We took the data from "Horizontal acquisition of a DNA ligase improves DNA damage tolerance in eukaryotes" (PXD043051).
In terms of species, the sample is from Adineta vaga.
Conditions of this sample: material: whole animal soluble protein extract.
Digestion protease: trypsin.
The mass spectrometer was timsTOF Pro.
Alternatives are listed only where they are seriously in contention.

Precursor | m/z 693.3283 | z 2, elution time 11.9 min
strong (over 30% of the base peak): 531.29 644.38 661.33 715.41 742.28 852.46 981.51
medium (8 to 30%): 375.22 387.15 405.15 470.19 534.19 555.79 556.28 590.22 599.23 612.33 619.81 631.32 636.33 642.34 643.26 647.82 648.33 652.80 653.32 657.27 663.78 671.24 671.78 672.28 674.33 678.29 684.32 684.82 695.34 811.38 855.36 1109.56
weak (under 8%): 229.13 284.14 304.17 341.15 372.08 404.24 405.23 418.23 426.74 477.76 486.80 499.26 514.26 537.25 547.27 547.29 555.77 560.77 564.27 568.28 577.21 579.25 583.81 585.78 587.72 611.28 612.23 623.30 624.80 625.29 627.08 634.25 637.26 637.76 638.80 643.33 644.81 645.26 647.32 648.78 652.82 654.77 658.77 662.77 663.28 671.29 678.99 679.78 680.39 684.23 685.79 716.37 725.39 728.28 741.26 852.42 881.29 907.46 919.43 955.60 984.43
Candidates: {"M(+15.99)EQEHAIQVER": 0.99}
Modified residues: oxidation on M1
Intensity explained: 47%
Order not fixed by the main ion series: Q8-V9, E10-R11
Assignments: {"661.33": "precursor-CH4SO²⁺", "852.46": "y7", "531.29": "y4", "644.38": "y5", "715.41": "y6", "981.51": "y8", "742.28": "b6", "671.24": "b5", "684.82": "precursor-NH3²⁺", "855.36": "b7", "619.81": "y10²⁺", "534.19": "b4", "1109.56": "y9", "678.29": "b6-CH4SO", "684.32": "precursor-H2O²⁺", "470.19": "b4-CH4SO", "405.15": "b3", "919.43": "b8-CH4SO", "341.15": "b3-CH4SO", "426.74": "y7²⁺", "418.23": "y7-NH3²⁺", "514.26": "y4-NH3", "304.17": "y2"}